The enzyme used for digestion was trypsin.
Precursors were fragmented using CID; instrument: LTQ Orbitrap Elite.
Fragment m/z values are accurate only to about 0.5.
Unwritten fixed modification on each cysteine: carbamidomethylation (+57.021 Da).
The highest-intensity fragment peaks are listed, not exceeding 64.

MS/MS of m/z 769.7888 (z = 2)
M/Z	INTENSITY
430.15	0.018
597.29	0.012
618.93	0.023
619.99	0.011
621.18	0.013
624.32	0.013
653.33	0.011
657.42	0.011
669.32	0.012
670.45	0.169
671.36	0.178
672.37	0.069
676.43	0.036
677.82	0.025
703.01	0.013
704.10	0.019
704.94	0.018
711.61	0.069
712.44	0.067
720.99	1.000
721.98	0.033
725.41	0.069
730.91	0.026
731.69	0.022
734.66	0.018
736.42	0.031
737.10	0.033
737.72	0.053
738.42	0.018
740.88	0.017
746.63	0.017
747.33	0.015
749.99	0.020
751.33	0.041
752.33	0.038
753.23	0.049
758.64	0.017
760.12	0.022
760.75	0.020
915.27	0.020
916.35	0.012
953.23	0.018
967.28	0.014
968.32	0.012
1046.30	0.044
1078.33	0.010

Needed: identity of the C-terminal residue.
Alanine (A)

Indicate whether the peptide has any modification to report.
Yes; oxidation on M4 and phosphorylation on S10.

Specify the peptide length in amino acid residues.
Peptide length = 14 residues.

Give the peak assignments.
677.82 [y12²⁺], 760.12 [y8-H3PO4], 618.93 [b12-H3PO4²⁺], 676.43 [b13-H3PO4²⁺], 720.99 [prec-H3PO4²⁺]

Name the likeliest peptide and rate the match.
{"LAEM(+15.99)YGGGES(+79.97)DKDA": "very strong"}

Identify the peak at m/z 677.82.
Identity of m/z 677.82: y12²⁺ - the last 12 residues (EMYGGGESDKDA), charge 2+.

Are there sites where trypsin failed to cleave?
The number of missed sites is 1: after K12.

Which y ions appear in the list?
y12.